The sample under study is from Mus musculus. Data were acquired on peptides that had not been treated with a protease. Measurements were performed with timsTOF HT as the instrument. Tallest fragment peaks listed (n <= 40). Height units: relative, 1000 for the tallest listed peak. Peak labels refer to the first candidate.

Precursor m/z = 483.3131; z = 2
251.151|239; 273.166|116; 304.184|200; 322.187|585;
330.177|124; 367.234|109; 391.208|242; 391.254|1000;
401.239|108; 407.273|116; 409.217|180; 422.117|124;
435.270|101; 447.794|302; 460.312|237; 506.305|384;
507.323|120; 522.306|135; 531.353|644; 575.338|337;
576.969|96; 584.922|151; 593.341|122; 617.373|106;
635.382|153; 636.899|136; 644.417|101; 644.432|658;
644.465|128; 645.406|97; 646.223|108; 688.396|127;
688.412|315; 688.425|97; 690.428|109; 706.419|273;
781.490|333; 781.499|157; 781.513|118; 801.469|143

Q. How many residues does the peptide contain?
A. It contains 9 residues.

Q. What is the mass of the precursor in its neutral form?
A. A neutral mass of 964.612 Da follows from (m/z − 1.00728) × 2.

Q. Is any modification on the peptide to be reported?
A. The answer is no.

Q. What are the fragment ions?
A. {"460.312": "y4", "531.353": "y5 +A", "644.432": "y6 +L", "781.490": "y7 +H", "391.254": "y7^2+", "447.794": "y8^2+ +L", "322.187": "b3 +ALH", "435.270": "b4 +L", "506.305": "b5 +A", "593.341": "b6 +S", "706.419": "b7 +L", "575.338": "b6-18", "688.412": "b7-18", "407.273": "a4", "251.151": "int. LH", "409.217": "int. HLAS"}

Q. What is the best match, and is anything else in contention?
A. ALHLASLIK
ID confidence: 0.99

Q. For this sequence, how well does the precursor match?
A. The calculated m/z is 483.3108, so the error is +4.9 ppm.

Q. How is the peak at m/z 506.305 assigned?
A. Ion: b5. m/z: 506.305. Corresponds to the first 5 residues (ALHLA), charge 1+.

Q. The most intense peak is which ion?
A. For m/z 391.254, the assignment is y7^2+: the last 7 residues (HLASLIK), charge 2+.